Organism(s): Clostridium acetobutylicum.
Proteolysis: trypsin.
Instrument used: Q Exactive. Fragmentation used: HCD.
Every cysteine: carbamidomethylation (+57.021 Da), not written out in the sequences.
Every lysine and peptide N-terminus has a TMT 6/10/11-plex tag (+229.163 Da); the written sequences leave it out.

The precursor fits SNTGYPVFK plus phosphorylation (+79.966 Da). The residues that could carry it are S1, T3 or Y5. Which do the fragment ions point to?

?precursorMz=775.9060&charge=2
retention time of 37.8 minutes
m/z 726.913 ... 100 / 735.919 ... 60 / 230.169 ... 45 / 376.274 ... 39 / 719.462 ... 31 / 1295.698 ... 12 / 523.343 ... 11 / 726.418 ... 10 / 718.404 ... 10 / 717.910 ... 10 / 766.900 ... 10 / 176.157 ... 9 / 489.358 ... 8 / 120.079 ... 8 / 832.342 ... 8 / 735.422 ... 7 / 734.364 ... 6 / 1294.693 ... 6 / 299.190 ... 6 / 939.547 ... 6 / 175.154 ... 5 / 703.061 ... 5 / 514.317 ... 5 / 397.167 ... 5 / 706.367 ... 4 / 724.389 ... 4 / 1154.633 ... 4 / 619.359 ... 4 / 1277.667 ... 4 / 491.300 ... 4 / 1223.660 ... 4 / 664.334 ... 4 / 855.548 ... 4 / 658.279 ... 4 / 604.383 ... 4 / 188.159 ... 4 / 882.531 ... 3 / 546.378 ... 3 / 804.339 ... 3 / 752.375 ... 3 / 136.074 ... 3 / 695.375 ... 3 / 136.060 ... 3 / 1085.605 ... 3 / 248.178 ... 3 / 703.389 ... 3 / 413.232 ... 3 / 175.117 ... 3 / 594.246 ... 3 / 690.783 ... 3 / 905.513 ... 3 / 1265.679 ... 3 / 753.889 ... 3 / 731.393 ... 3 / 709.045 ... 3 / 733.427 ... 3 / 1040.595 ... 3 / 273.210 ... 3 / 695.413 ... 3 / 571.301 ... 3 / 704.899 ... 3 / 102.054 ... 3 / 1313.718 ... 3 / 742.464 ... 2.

There is a fit between b1 at 397.167, y7 at 1040.595 and y8 at 1154.633 and S1, and none between b1 at 397.167, y7 at 1040.595 and y8 at 1154.633 and T3. Looking at b1 at 397.167, y6 at 939.547 and y8 at 1154.633, the match is with S1, not with Y5. Assigned site S1: S(ph)NTGYPVFK.

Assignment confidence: very high, 99%
Identified fragments:
mz,ion
120.079,immonium F
136.074,immonium Y
230.169,intact tag
376.274,y1
397.167,b1
413.232,b2-H3PO4
523.343,y2
571.301,b4-H3PO4
594.246,b3-H2O
719.462,y4
726.913,precursor-H3PO4++
734.364,b5-H3PO4
766.900,precursor-H2O++
832.342,b5
882.531,y5
939.547,y6
1040.595,y7
1154.633,y8